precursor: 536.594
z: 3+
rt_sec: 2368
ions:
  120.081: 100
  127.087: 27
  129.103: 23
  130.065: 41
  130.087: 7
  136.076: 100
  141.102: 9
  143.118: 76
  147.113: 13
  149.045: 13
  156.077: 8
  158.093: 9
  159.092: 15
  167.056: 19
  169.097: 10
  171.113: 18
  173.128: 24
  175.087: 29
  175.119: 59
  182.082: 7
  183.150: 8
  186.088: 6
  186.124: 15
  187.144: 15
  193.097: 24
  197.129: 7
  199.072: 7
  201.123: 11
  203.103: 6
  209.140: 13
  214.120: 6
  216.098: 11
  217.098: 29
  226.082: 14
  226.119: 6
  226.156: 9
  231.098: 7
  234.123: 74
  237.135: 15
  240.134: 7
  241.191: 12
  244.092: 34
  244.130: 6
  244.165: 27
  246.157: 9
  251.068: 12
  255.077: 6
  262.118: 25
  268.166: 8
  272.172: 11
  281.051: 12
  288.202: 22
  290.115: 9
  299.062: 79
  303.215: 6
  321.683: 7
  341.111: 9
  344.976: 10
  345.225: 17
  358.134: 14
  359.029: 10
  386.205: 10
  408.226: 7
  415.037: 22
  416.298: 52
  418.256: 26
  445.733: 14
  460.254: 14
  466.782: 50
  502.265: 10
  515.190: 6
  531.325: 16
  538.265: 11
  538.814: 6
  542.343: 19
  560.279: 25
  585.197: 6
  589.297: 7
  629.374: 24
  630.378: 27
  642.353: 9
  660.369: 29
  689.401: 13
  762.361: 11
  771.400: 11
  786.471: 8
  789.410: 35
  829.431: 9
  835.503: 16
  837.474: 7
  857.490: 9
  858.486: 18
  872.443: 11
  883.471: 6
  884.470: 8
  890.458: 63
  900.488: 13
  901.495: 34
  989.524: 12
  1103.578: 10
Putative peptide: NFNENVTEEDLRK 0.99
PTMs: none
Elemental formula: C67H106N20O26
Theoretical neutral mass: 1606.7587 Da
Bonds covered: 10 of 12
Measured neutral mass: 1606.760 Da
Stretches of unproven order: N1-F2, N3-E4
Peak assignments:
120.081  imm. F
129.103  y(1)-H2O
130.087  y(1)-NH3
147.113  y(1)
234.123  a(2)
262.118  b(2)
303.215  y(2)
321.683  y(5)-H2O 2+
358.134  int(NEN)
386.205  y(6)-H2O 2+
416.298  y(3)
445.733  y(7) 2+
531.325  y(4)
642.353  y(5)-H2O
660.369  y(5)
771.400  y(6)-H2O
789.410  y(6)
872.443  y(7)-H2O
890.458  y(7)
989.524  y(8)
1103.578  y(9)

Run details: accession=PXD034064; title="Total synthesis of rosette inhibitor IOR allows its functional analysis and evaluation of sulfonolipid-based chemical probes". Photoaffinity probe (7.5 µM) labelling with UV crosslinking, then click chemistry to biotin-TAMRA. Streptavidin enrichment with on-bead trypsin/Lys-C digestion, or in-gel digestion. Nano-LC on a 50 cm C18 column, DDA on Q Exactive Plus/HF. The proteins underwent trypsin digestion.